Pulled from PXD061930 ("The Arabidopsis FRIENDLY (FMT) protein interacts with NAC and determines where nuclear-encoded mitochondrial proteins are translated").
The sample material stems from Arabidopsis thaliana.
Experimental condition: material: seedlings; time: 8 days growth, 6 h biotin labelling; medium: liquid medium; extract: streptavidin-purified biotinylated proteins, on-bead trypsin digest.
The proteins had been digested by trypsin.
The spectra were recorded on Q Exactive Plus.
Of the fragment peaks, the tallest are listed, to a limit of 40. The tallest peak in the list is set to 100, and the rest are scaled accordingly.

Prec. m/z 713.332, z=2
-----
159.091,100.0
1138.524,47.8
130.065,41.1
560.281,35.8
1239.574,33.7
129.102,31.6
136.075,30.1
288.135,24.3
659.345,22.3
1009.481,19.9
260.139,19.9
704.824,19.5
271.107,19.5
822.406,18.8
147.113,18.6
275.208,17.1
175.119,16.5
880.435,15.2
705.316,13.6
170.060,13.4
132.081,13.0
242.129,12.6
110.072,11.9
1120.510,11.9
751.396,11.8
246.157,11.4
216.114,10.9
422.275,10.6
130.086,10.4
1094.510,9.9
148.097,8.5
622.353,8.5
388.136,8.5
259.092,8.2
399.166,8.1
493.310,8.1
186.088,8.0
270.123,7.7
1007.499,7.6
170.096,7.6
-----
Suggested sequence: WTEEEEEAFKK
Confidence in the match: confident
Matched intensity: 59% | Bond coverage: 10 of 10 | Order not shown by the fragments: none
Peak assignments:
imm(W): 159.09
y9: 1138.52
y10: 1239.57
y1-H2O: 129.10
b2: 288.14
y8: 1009.48
a2: 260.14
precursor-NH3 2+: 704.82
y1: 147.11
y2: 275.21
y7: 880.44
y9-H2O: 1120.51
y6: 751.40
y3: 422.28
y1-NH3: 130.09
y5: 622.35
internal EEE: 388.14
internal EE: 259.09
b3-H2O: 399.17
y4: 493.31
b2-H2O: 270.12